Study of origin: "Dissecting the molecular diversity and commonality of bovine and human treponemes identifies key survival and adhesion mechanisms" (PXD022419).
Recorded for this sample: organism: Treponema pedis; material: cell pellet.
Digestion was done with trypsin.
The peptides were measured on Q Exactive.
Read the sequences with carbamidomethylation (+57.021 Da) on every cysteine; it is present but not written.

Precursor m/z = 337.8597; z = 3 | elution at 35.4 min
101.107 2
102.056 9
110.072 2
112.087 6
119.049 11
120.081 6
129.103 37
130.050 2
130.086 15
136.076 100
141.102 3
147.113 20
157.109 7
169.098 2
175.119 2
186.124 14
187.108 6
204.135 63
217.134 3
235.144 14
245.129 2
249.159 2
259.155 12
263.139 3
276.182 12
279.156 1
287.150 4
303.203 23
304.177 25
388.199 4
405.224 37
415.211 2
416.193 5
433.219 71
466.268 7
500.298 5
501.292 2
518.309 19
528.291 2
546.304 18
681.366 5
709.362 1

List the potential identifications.
RFELYVGK
Reliability: 99%

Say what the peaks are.
101.11 → immonium K
102.06 → immonium E
112.09 → immonium R-NH3
120.08 → immonium F
129.10 → y(1)-H2O
130.09 → y(1)-NH3
136.08 → immonium Y
147.11 → y(1)
186.12 → y(2)-H2O
187.11 → y(2)-NH3
204.14 → y(2)
235.14 → internal YV-CO
263.14 → internal YV
276.18 → a(2)
287.15 → b(2)-NH3
303.20 → y(3)
304.18 → b(2)
405.22 → a(3)
415.21 → b(3)-H2O
416.19 → b(3)-NH3
433.22 → b(3)
466.27 → y(4)
518.31 → a(4)
528.29 → b(4)-H2O
546.30 → b(4)
709.36 → b(5)

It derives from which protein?
Flagellar filament outer layer protein FlaA (FUT82_03555, A0A0B7GZY4, Treponema phagedenis), residues 161 to 168 (other genes whose proteins hold it: 2).

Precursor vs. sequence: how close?
The m/z calculates to 337.8589, so the error is +2.3 ppm.

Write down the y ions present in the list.
y1, y2, y3 and y4.

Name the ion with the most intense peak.
m/z 136.076: immonium Y, the immonium ion of tyrosine.